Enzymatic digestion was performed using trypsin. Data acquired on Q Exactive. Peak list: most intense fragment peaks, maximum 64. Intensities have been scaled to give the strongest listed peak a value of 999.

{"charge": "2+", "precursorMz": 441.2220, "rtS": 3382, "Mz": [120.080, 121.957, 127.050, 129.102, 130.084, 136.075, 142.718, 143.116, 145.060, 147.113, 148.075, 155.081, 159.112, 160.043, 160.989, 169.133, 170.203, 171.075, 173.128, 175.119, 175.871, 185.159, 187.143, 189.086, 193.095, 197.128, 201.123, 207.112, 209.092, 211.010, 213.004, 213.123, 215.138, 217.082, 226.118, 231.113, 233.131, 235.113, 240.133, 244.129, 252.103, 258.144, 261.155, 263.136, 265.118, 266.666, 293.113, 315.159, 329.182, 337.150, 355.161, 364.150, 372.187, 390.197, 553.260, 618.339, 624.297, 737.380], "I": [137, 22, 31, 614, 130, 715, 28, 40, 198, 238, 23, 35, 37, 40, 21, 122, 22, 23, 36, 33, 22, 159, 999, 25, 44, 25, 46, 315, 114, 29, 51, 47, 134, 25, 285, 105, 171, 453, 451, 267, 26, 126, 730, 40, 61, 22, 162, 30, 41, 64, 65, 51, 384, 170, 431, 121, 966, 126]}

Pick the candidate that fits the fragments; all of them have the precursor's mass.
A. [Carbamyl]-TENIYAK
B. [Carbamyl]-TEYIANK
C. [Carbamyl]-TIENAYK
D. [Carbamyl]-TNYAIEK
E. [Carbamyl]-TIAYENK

Answer: E

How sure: probable
Ions assigned:
* 147.113 = y1
* 261.155 = y2
* 390.197 = y3
* 553.260 = y4
* 624.297 = y5
* 737.380 = y6
* 145.060 = b1
* 258.144 = b2
* 329.182 = b3
* 129.102 = y1-H2O
* 130.084 = y1-NH3
* 244.129 = y2-NH3
* 372.187 = y3-H2O
* 240.133 = b2-H2O
* 265.118 = int. YE-CO
* 293.113 = int. YE
* 364.150 = int. AYE
* 136.075 = immonium Y